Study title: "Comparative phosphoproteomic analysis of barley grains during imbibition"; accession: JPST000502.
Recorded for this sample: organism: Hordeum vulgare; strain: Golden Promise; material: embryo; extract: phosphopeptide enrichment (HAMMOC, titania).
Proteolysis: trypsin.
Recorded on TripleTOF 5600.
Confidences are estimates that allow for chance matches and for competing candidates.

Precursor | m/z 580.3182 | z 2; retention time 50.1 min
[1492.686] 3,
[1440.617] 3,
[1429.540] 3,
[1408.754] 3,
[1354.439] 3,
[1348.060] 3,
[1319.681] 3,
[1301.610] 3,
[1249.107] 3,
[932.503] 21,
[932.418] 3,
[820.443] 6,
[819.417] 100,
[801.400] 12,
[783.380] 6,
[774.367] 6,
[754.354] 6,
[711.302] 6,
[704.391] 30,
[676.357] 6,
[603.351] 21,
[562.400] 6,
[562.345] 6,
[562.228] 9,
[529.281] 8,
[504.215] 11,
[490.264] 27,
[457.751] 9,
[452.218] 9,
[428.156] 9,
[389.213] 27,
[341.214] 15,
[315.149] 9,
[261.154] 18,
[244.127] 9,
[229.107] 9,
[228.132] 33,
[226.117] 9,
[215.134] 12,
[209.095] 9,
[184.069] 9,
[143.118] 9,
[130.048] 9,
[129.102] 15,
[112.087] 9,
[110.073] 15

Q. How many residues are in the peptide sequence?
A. It contains 12 residues.

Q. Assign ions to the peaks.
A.
y2 +NK: 261.154
y4 +GA: 389.213
y5 +T: 490.264
y6 +L: 603.351
y7 +T: 704.391
y8 +D: 819.417
y9 +I: 932.503
b3 +GGL: 228.132
b4 +I: 341.214
y1-H2O: 129.102
y2-NH3: 244.127
y8-H2O: 801.400
y9-H2O++: 457.751

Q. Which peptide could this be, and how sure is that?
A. GGLIDTLTGANK (prob. 99%)

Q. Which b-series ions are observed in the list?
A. b3 and b4.